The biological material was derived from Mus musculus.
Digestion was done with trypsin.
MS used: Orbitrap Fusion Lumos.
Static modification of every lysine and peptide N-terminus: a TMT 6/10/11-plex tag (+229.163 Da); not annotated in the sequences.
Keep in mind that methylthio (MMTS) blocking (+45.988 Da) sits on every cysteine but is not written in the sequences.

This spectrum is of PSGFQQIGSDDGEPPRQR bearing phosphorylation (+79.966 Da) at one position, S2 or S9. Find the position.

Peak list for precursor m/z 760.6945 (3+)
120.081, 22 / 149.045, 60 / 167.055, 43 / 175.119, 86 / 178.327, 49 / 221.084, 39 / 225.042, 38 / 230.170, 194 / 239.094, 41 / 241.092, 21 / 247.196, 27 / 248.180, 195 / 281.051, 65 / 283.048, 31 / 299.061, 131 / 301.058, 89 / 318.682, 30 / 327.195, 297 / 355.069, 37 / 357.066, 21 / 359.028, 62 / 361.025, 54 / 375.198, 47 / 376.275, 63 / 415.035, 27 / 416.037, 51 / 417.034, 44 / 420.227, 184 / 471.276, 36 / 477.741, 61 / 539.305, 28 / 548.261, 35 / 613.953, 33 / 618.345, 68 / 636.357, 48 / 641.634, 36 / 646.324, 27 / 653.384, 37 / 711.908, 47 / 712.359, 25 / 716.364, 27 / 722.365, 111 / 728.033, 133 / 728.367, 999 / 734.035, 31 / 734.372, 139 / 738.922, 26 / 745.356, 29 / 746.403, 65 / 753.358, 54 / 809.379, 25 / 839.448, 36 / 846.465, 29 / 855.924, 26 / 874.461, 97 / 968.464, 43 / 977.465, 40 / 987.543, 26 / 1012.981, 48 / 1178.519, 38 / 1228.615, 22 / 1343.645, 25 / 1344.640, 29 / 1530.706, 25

So it is S9: PSGFQQIGS[Phospho]DDGEPPRQR. Localization to S9 is in line with b4 at 618.345, b5 at 746.403 and b6 at 874.461; localization to S2 is not.

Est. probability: 99%
Ion assignments:
- 120.08: immonium F
- 175.12: y1
- 230.17: intact tag
- 318.68: y5-NH3^2+
- 327.20: y5^2+
- 420.23: y7^2+
- 471.28: b3
- 477.74: y8^2+
- 539.31: y4-NH3
- 618.35: b4
- 636.36: y5-NH3
- 653.38: y5
- 728.03: p-H3PO4^3+
- 746.40: b5
- 839.45: y7
- 846.47: a6
- 874.46: b6
- 987.54: b7
- 1228.62: b10-H3PO4
- 1343.65: b11-H3PO4
- 1344.64: b11-H3PO4 isotope